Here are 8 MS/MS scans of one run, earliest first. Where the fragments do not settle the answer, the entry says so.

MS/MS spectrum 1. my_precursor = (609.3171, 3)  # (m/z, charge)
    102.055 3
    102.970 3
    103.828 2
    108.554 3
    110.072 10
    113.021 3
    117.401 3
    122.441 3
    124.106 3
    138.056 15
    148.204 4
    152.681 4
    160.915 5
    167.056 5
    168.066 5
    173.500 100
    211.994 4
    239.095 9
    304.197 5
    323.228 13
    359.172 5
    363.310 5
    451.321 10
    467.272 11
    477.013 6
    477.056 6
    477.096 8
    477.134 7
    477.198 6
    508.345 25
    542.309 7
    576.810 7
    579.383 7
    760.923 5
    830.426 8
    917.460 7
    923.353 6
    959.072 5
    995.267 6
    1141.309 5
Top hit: RDQAVM[+15.9949]ISGESGAGK[+304.2071], highly likely, 85% or another sequence or form, less likely, 15%
Explained intensity: 19%
Organism: Mus musculus
Fragment matches: y1 at 451.321 | y2 at 508.345 | y3 at 579.383 | b6++ at 359.172 | b7 at 830.426 | b8 at 917.460 | imm E at 102.055

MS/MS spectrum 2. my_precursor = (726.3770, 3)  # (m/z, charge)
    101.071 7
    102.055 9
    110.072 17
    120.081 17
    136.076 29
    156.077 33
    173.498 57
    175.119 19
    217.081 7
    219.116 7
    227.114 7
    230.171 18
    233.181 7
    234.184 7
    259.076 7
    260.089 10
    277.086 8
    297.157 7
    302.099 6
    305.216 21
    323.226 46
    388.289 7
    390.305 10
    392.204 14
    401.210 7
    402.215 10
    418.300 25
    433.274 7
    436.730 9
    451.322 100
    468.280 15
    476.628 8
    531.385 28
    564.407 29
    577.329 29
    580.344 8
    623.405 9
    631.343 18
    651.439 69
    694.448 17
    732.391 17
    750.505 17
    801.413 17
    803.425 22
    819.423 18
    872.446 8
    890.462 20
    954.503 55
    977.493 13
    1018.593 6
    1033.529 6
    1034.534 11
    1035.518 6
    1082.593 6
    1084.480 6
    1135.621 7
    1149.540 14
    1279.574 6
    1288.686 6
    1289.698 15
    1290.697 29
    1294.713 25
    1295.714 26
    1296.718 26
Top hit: [+304.2071]-ASNPEFSSVPAQISPEGR, about even, 55% or another sequence or form, about even, 45%
Fragment matches: y1 at 175.119 | y9 at 954.503 | b3 at 577.329 | b5 at 803.425 | imm Q at 101.071 | imm E at 102.055 | imm F at 120.081 | cleaved tag at 305.216

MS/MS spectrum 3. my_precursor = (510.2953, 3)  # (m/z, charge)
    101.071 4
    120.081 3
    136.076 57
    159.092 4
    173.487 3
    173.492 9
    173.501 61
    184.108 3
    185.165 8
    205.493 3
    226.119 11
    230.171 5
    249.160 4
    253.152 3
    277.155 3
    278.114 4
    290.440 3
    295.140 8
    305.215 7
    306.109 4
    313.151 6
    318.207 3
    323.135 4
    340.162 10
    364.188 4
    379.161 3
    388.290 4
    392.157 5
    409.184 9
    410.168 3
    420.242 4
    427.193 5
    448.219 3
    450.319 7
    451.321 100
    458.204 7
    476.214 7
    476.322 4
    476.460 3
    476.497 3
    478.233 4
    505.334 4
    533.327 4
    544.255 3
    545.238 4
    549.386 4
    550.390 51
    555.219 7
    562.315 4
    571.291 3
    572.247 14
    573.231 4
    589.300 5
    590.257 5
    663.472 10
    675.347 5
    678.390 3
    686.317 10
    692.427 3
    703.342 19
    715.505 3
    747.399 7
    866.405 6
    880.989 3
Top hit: NPQSYLYLVK[+304.2071], almost certain, 99%
Explained intensity: 65%
Organism: Mus musculus
Fragment matches: y1 at 451.321 | y2 at 550.390 | y3 at 663.472 | b3 at 340.162 | b4 at 427.193 | b5 at 590.257 | b6 at 703.342 | b7 at 866.405 | b3-NH3 at 323.135 | b4-H2O at 409.184 | b4-NH3 at 410.168 | b5-H2O at 572.247 | b5-NH3 at 573.231 | b6-NH3 at 686.317 | a2 at 184.108 | a6 at 675.347 | int PQ at 226.119 | int YL-CO at 249.160 | int YL at 277.155 | int PQS-H2O at 295.140 | int PQS at 313.151 | int SYL at 364.188 | int QSY at 379.161 | int PQSY at 476.214 | int PQSYL at 589.300 | imm Q at 101.071 | imm Y at 136.076 | cleaved tag at 305.215

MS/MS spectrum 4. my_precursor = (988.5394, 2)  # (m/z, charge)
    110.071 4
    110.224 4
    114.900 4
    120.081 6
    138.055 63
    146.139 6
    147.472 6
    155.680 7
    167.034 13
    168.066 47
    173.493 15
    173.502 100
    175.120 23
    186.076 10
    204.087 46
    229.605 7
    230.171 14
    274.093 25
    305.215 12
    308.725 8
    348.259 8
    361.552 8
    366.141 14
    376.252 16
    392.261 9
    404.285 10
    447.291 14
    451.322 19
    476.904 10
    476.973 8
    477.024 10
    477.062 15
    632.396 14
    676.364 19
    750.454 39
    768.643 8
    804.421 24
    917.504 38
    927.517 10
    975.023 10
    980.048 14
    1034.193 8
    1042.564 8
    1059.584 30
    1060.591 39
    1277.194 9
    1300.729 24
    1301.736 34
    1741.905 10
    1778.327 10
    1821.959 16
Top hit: [+304.2071]-AANN[+0.9840]GALPPDLSYIVR, more likely than not, 80% or another sequence or form, less likely, 20%
Fragment matches: y1 at 175.120 | y6 at 750.454 | y9 at 1059.584 | y12 at 1300.729 | b1 at 376.252 | b2 at 447.291 | b4 at 676.364 | b6 at 804.421 | b7 at 917.504 | y9-NH3 at 1042.564 | a1 at 348.259 | cleaved tag at 305.215 | y9 iso1 at 1060.591 | y12 iso1 at 1301.736

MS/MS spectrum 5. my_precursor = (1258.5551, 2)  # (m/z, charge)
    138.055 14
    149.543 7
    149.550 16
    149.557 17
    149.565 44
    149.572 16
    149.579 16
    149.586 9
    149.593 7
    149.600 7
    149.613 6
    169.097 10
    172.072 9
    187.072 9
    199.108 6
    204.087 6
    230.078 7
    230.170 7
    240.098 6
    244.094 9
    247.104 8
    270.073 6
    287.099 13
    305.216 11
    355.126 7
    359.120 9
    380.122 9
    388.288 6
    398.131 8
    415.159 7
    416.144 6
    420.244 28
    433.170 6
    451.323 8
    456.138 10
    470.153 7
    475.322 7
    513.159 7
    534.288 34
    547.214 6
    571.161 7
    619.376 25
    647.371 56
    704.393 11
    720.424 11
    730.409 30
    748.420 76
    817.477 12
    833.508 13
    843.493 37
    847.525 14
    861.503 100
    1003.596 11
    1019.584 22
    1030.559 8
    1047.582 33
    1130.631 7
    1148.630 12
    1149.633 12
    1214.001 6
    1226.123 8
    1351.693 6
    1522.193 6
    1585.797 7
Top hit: [+304.2071]-DNLTLWTSDSAGEEC[+57.0215]DAAEGA, highly likely, 90%
Explained intensity: 54%
Organism: Mus musculus
Fragment matches: b1 at 420.244 | b2 at 534.288 | b3 at 647.371 | b4 at 748.420 | b5 at 861.503 | b6 at 1047.582 | b7 at 1148.630 | b4-H2O at 730.409 | b5-H2O at 843.493 | b6-NH3 at 1030.559 | b7-H2O at 1130.631 | a3 at 619.376 | a4 at 720.424 | a5 at 833.508 | a6 at 1019.584 | int GE at 187.072 | cleaved tag at 305.216 | b7 iso1 at 1149.633

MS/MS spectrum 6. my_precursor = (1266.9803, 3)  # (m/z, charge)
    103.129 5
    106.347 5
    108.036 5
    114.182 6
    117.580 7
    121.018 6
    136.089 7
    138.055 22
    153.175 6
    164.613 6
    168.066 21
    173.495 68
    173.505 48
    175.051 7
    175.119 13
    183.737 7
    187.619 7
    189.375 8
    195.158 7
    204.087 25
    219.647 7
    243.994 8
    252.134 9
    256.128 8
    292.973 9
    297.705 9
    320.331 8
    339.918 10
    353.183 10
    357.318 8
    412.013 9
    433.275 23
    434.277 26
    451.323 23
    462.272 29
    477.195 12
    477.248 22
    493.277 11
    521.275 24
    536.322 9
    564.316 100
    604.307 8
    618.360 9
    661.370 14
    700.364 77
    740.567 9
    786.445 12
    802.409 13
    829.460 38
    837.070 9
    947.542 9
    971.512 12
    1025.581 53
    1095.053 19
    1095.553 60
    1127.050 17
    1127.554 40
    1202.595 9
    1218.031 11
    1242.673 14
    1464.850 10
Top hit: [+304.2071]-GAMPPAPVPPGTPAPPGPATMM[+15.9949]PDGTLGLTPPTTER picked at isotope +1, less likely, 35% or [+304.2071]-GAMPPAPVPPGTPAPPGPATM[+15.9949]MPDGTLGLTPPTTER picked at isotope +1, less likely, 30% or [+304.2071]-GAMPPAPVPPGTPAPP[+15.9949]GPATMMPDGTLGLTPPTTER picked at isotope +1, less likely, 20% or another sequence or form, less likely, 15%
Organism: Mus musculus
Fragment matches (top candidate): y1 at 175.119 | y6 at 700.364 | y9 at 971.512 | y12 at 1242.673 | y22++ at 1127.050 | b2 at 433.275 | b3 at 564.316 | b4 at 661.370 | b6 at 829.460 | b8 at 1025.581 | y22-CH4SO++ at 1095.053 | y24-NH3++ at 1202.595 | a3 at 536.322 | int PPG at 252.134 | int PGT at 256.128 | int PPGT at 353.183 | int PPAPV at 462.272 | int PPGTPA at 521.275 | y22-CH4SO++ iso1 at 1095.553 | y22++ iso1 at 1127.554

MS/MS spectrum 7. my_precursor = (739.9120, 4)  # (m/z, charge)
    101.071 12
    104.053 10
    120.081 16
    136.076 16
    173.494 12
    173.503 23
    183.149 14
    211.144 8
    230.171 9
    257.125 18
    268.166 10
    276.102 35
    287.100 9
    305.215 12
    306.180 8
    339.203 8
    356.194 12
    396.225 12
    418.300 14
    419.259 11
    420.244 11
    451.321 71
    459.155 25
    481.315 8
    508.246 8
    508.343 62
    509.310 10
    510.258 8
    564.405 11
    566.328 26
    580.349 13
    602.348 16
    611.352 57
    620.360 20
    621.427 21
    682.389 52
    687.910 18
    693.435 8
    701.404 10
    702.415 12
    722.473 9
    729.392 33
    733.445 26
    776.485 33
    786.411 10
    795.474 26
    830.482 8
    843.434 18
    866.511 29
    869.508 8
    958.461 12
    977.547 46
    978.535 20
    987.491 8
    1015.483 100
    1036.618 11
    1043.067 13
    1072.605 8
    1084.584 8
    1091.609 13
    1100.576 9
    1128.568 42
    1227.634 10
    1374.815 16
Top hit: [+304.2071]-NFYGGN[+0.9840]GIVGAQVPLGAGIALAC[+57.0215]K[+304.2071], almost certain, 99%
Explained intensity: 58%
Organism: Mus musculus
Fragment matches: y1 at 451.321 | y2 at 611.352 | y2++ at 306.180 | y3 at 682.389 | y4 at 795.474 | y5 at 866.511 | y7 at 1036.618 | y11 at 1374.815 | y11++ at 687.910 | b1 at 419.259 | b2 at 566.328 | b3 at 729.392 | b4 at 786.411 | b5 at 843.434 | b6 at 958.461 | b7 at 1015.483 | b8 at 1128.568 | b9 at 1227.634 | a7 at 987.491 | a8 at 1100.576 | int PL-CO at 183.149 | int PL at 211.144 | int GAQ at 257.125 | int PLG at 268.166 | int GGN[+0.9840]G at 287.100 | int PLGA at 339.203 | int VGAQ at 356.194 | int AQVP at 396.225 | int PLGAGI at 509.310 | imm Q at 101.071 | imm F at 120.081 | imm Y at 136.076 | cleaved tag at 305.215

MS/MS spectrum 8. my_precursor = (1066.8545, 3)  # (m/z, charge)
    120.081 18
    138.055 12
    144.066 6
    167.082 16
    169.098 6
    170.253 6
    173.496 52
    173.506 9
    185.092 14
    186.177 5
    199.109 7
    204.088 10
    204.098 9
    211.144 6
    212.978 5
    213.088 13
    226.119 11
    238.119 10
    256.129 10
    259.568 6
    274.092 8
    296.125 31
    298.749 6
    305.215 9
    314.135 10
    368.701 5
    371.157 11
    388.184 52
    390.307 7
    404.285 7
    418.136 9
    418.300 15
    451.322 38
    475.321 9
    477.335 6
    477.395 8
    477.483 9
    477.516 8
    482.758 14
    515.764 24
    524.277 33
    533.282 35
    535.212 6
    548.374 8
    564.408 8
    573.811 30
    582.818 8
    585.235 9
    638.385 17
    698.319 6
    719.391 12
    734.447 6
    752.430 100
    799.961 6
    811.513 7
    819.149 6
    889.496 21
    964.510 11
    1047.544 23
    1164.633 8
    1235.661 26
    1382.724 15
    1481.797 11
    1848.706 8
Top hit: [+304.2071]-IGYNPDTVAFVPISGWNGDNM[+15.9949]LEPSAN, highly likely, 85% or another sequence or form, less likely, 15%
Explained intensity: 43%
Organism: Mus musculus
Fragment matches: y2 at 204.098 | y4 at 388.184 | b1 at 418.300 | b2 at 475.321 | b3 at 638.385 | b4 at 752.430 | b6 at 964.510 | b8 at 1164.633 | b9 at 1235.661 | b10 at 1382.724 | b11 at 1481.797 | y4-NH3 at 371.157 | b7-H2O at 1047.544 | a1 at 390.307 | int PSA-H2O at 238.119 | int PSA at 256.129 | int PDT-H2O at 296.125 | int PDT at 314.135 | imm F at 120.081 | cleaved tag at 305.215

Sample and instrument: Material from Mus musculus was analysed. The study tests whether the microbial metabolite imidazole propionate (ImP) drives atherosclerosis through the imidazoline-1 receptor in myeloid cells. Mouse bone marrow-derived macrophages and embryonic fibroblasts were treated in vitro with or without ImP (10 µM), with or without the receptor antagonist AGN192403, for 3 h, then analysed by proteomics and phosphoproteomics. The proteins were cleaved with trypsin. Spectra were recorded on Orbitrap Fusion using HCD fragmentation.